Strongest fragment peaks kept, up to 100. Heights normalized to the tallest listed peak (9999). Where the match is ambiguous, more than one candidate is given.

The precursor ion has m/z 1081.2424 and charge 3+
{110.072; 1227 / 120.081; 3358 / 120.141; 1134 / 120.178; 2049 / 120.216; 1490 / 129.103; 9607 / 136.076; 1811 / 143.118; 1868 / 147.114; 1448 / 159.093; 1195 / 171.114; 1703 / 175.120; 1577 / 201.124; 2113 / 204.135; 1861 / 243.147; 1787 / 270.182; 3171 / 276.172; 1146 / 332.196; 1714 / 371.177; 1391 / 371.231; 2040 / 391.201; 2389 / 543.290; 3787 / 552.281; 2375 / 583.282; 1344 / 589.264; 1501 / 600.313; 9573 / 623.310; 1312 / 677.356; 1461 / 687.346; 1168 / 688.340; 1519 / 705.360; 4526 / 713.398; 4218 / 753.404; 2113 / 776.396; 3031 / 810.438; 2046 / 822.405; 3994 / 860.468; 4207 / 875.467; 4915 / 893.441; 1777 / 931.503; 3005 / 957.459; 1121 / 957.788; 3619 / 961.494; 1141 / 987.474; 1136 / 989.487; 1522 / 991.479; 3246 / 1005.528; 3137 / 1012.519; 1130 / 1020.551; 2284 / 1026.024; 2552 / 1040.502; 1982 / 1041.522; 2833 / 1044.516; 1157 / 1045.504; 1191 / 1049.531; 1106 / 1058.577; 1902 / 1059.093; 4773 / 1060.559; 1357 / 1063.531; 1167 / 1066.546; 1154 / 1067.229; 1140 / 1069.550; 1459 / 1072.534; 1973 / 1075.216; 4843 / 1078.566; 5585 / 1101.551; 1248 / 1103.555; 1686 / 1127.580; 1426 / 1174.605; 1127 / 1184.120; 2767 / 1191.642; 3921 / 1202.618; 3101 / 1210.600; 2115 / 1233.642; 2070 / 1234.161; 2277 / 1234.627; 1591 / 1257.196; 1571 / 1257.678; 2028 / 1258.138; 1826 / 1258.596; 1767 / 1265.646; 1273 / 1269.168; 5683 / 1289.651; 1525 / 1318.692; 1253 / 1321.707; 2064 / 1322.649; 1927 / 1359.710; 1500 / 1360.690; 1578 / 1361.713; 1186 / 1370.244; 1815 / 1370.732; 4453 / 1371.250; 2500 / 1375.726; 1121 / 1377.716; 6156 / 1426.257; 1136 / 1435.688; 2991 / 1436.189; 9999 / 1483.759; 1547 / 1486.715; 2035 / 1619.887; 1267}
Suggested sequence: KFDTNVAVNNVSFSVNKGEIFAFLGPNGAGK (prob. 0.90)
Modifications: none
Calculated monoisotopic mass: 3240.6568 Da
Mass error: +15.0 ppm
Matched intensity: 55%
Source protein: ABC transporter ATP binding protein family member (MMP0167, Q6M0V1)
Observed mass: 3240.705 Da
Order taken from the database: K1-F2, F13-V15, P26-N27, G28-A29
Peaks accounted for:
120.08,imm(F)
129.10,y1-H2O
143.12,VA-CO internal
147.11,y1
171.11,VA internal
204.14,y2
243.15,NK internal
270.18,VAV internal
276.17,b2
332.20,y4
391.20,b3
543.29,y6
552.28,b10 2+
583.28,y7-NH3
589.26,b5-NH3
600.31,y7
687.35,b6-H2O
688.34,b6-NH3
705.36,b6
713.40,y8
753.40,y15 2+
776.40,b7
810.44,y16 2+
860.47,y9
875.47,b8
931.50,y10
961.49,b18 2+
1020.55,y20 2+
1026.02,b19 2+
1075.22,p-H2O 3+
1078.57,y11
1103.56,b10
1184.12,y23 2+
1191.64,y12
1202.62,b11
1233.64,y24 2+
1269.17,y25 2+
1289.65,b12
1318.69,y26 2+
1321.71,b24 2+
1359.71,y14-H2O
1360.69,y14-NH3
1375.73,y27 2+
1377.72,y14
1426.26,y28 2+
1483.76,y29 2+

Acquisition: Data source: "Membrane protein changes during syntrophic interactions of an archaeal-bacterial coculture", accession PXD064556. The study covers Nitratidesulfovibrio vulgaris str. Hildenborough and Methanococcus maripaludis S2. The sample: material: whole cells; medium: CCMA medium, anaerobic, 37 °C; time: stationary phase. The proteins were cleaved with trypsin. Note that the data were acquired on Orbitrap Exploris 480 with HCD fragmentation.